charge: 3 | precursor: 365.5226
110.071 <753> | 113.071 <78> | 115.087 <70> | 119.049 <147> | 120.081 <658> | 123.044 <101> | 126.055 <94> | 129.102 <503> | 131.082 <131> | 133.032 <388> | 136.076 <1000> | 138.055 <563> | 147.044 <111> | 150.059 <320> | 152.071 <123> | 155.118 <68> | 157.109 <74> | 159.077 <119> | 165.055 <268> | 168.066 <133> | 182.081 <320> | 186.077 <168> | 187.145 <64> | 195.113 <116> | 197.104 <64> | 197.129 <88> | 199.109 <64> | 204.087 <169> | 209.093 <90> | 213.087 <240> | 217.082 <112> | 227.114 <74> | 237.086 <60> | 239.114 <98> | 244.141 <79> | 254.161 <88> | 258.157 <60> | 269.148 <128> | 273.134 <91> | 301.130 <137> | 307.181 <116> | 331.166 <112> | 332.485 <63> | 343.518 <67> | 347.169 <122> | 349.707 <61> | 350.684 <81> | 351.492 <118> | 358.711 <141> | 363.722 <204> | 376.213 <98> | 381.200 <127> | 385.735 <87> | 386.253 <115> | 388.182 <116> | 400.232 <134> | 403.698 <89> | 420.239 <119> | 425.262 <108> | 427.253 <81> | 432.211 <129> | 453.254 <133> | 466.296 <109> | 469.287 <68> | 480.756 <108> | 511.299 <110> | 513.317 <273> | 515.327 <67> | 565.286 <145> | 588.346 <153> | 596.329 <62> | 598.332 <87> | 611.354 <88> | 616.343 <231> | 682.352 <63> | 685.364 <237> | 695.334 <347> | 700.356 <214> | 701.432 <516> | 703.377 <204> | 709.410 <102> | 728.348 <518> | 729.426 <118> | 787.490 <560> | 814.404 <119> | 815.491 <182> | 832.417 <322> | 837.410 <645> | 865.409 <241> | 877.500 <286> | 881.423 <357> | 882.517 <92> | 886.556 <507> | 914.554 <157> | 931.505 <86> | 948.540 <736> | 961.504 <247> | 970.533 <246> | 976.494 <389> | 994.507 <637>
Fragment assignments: 150.059 (y1+ +M), 837.410 (y7+), 258.157 (b2+ +RT), 386.253 (b3+ +K), 616.343 (b5+ +TE), 729.426 (b6+ +I), 469.287 (b4-H2O+), 598.332 (b5-H2O+), 588.346 (a5+), 701.432 (a6+)
Sequences that fit:
1. RTKTEISEM: fairly confident
Modifications: none | Chemical formula: C44H79N13O17S | Error: +2.0 ppm | Bond coverage: 5 of 8 | Protein: Keratin, type II cytoskeletal 8 (KRT8, P05787)

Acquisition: Taxon: Homo sapiens. Recorded for this sample: material: primary tumor tissue (colon); clinical group: colorectal adenocarcinoma; extract: HLA class I peptides (W6/32 immunoprecipitation). The experiment did not involve protease digestion of the sample. Spectrometer: Orbitrap Ascend.